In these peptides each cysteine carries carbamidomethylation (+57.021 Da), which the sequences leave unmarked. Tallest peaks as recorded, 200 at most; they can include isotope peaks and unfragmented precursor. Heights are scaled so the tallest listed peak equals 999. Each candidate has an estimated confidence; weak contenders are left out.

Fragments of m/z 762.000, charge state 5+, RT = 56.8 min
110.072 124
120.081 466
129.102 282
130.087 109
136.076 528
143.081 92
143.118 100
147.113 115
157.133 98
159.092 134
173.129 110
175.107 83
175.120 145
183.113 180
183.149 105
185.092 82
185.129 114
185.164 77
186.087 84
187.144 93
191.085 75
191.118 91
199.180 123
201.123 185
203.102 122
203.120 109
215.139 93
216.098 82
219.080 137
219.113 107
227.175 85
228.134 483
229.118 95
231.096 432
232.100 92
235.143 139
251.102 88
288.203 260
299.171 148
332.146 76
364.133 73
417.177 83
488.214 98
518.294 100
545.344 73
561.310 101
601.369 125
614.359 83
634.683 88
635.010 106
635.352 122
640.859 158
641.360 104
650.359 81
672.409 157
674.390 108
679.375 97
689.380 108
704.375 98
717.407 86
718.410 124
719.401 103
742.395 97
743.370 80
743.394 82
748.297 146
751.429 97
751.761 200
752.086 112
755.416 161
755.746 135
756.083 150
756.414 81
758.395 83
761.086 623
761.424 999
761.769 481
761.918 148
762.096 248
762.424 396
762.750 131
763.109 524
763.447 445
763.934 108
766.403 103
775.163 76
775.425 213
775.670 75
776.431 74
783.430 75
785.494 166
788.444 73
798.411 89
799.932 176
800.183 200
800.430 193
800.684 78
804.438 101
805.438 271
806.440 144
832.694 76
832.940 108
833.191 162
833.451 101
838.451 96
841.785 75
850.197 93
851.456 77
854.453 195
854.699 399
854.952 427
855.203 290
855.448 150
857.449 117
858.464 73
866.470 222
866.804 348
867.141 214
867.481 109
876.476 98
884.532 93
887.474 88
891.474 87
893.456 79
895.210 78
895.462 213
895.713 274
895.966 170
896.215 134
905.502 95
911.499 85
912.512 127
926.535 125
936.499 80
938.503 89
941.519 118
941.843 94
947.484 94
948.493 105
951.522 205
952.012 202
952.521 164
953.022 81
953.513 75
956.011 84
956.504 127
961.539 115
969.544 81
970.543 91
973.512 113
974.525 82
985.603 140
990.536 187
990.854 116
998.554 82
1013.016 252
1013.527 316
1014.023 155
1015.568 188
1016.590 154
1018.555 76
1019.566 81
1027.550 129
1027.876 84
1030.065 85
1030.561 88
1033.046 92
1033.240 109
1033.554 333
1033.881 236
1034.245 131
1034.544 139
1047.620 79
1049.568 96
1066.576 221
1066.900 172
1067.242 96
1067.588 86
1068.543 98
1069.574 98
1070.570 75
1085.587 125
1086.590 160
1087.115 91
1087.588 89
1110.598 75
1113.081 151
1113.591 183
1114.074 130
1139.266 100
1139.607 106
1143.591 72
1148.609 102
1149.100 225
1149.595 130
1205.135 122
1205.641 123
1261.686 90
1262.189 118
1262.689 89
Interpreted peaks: 175.120: y1 | 288.203: y2 | 545.344: y4 | 674.390: y5 | 775.425: y6 | 876.476: y7 | 956.011: y15(2+) | 1013.016: y16(2+) | 1069.574: y17(2+) | 1113.081: y18(2+) | 742.395: y18(3+) | 1148.609: y19(2+) | 1205.135: y20(2+) | 1261.686: y21(2+) | 228.134: b3 | 858.464: y7-18 | 947.484: y15-17(2+) | 758.395: precursor-17(5+) | 332.146: int TTE | 417.177: int EWT | 120.081: Imm-F | 136.076: Imm-Y | 159.092: Imm-W | 776.431: y6 13C | 1113.591: y18(2+) 13C | 1205.641: y20(2+) 13C | 1262.189: y21(2+) 13C | 1262.689: y21(2+) 13C2
Leading candidate: GAVYSMVEFNGKLLASINSTVRLYEWTTEKELR as its M+1 isotope - 75%; else GAVYSMVEFN[Deamidated]GKLLASINSTVRLYEWTTEKELR - 10%
Protein match: DNA damage-binding protein 1 (DDB1, Q16531) | Precursor neutral mass: 3804.964 Da (M+1 peak)

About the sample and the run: Taxon: Homo sapiens. Protease: trypsin. Note that fragmentation was by HCD.